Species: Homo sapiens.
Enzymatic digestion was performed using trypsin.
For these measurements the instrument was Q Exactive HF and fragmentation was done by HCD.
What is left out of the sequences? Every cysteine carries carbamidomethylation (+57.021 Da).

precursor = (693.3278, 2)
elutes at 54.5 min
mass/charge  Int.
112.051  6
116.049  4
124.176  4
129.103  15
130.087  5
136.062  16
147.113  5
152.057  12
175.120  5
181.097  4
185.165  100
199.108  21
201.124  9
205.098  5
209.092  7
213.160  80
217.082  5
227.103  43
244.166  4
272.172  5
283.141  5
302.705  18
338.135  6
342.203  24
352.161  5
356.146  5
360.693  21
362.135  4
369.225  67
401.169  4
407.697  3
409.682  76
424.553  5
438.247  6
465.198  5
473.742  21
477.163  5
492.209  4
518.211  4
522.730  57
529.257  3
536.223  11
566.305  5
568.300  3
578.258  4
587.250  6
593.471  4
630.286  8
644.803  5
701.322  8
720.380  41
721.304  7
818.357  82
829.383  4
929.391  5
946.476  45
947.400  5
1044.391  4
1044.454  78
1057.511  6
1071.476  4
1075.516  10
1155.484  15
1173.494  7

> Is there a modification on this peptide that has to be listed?
Yes (phosphorylation on S9).

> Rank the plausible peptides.
- VIEPEPGQS[+79.9663]PPR	confident

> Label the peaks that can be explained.
185.165 a2 | 818.357 y7 | 213.160 b2 | 1044.454 y9 | 409.682 y7(2+) | 369.225 y3 | 522.730 y9(2+) | 946.476 y9-H3PO4 | 227.103 internal EP | 720.380 y7-H3PO4 | 342.203 b3 | 199.108 internal EP-CO | 360.693 y7-H3PO4(2+) | 473.742 y9-H3PO4(2+) | 1155.484 y10-H2O | 536.223 y4 | 1075.516 y10-H3PO4 | 209.092 internal EP-H2O | 721.304 y6 | 1173.494 y10 | 587.250 y10(2+) | 438.247 y4-H3PO4 | 338.135 internal EPE-H2O | 356.146 internal EPE | 283.141 internal PGQ | 272.172 y2 | 947.400 y8 | 175.120 y1 | 929.391 y8-H2O | 566.305 y5-H3PO4 | 465.198 y8-H2O(2+) | 401.169 y7-NH3(2+) | 518.211 y4-H2O | 568.300 b5

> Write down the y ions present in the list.
y1, y2, y3, y4, y6, y7, y8, y9 and y10.

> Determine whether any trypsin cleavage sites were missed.
No missed cleavages.

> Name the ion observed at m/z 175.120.
m/z 175.120: y1, the last residue (R), charge 1+.

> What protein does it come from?
Phospholipid phosphatase-related protein type 4 (PLPPR4, Q7Z2D5), residues 464 to 475.